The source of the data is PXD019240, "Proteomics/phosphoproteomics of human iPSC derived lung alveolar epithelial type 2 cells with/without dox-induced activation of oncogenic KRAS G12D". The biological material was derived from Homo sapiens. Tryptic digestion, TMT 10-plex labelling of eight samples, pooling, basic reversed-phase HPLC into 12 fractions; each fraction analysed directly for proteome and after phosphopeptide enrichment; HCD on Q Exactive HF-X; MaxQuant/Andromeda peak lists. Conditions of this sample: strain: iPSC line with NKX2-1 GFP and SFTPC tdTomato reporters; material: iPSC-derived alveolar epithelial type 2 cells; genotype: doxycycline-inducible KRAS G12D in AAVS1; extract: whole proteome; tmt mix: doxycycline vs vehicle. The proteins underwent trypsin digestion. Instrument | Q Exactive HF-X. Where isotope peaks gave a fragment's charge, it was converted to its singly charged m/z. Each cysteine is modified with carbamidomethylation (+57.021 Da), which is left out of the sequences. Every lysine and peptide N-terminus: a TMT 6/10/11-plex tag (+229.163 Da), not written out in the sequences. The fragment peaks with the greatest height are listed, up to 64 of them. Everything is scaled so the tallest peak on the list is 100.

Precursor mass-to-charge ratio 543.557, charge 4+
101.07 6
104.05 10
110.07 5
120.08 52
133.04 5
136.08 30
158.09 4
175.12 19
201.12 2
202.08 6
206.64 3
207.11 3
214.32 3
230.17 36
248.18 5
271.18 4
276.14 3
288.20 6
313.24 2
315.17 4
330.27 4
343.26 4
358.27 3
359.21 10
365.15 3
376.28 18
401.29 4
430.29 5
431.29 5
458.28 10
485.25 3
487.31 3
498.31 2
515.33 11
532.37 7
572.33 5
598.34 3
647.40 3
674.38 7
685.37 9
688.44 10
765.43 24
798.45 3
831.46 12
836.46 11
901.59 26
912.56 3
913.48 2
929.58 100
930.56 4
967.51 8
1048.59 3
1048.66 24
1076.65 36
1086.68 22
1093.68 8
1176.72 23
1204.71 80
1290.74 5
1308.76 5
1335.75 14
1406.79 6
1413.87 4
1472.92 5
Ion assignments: 175.12: y1 +R | 288.20: y2 +L | 401.29: y3 +L | 515.33: y4 +N | 765.43: y6 +YS | 836.46: y7 +A | 967.51: y8 +M | 359.21: b1 +E | 458.28: b2 +V | 572.33: b3 +N | 929.58: b4 +K | 1076.65: b5 +F | 1204.71: b6 +Q | 1335.75: b7 +M | 1406.79: b8 +A | 158.09: y1-NH3 | 271.18: y2-NH3 | 498.31: y4-NH3 | 912.56: b4-NH3 | 430.29: a2 | 901.59: a4 | 1048.66: a5 | 1176.72: a6 | 202.08: internal SN | 276.14: internal FQ | 315.17: internal SNL | 365.15: internal YSN | 101.07: imm. Q | 104.05: imm. M | 120.08: imm. F | 136.08: imm. Y | 230.17: cleaved tag
Peptide: EVNKFQMAYSNLLR, probability 0.99
PTMs: only the fixed ones
Molecular formula: C92[13C]8H161N23[15N]2O26S
Share of listed intensity explained: 76%
Bonds covered: 12 of 13
From protein: Signal recognition particle 14 kDa protein (SRP14, P37108)
Residues: 75-88
Organism: Homo sapiens
Order not fixed by the main ion series: Y9-S10